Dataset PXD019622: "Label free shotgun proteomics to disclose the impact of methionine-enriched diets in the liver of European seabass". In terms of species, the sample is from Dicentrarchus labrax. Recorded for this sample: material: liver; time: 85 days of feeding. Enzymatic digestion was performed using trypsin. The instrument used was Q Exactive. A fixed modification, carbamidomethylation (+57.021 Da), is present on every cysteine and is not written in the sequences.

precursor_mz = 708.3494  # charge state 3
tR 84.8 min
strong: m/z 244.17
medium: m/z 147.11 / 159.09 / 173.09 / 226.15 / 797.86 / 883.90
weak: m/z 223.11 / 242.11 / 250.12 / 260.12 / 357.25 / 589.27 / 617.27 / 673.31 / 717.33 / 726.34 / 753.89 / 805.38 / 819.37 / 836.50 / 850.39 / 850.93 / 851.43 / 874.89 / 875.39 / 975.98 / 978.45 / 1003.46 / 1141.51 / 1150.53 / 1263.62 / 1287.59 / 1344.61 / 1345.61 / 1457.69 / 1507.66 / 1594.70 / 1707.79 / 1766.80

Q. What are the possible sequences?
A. TASYGHFGRPEFTWEIPK
Reliability: very strong

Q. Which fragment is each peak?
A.
mz,ion
147.11,y1
159.09,imm. W
173.09,b2
226.15,y2-H2O
242.11,b3-H2O
244.17,y2
260.12,b3
357.25,y3
589.27,a6
617.27,b6
717.33,b13-H2O++
726.34,b13++
753.89,y12++
819.37,b14++
850.93,y14++
851.43,y14++ 13C
874.89,b15-H2O++
875.39,b15-H2O++ 13C
883.90,b15++
975.98,y16++
1766.80,b15

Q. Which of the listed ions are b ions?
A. b2, b3, b6, b13, b14 and b15.

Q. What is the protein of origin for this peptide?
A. S-adenosylmethionine synthase (mat1a, A0A8C4D966), residues 367 to 384.

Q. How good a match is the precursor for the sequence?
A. The error is -0.4 ppm, given a calculated m/z of 708.3497.

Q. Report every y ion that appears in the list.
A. y1, y2, y3, y12, y14 and y16.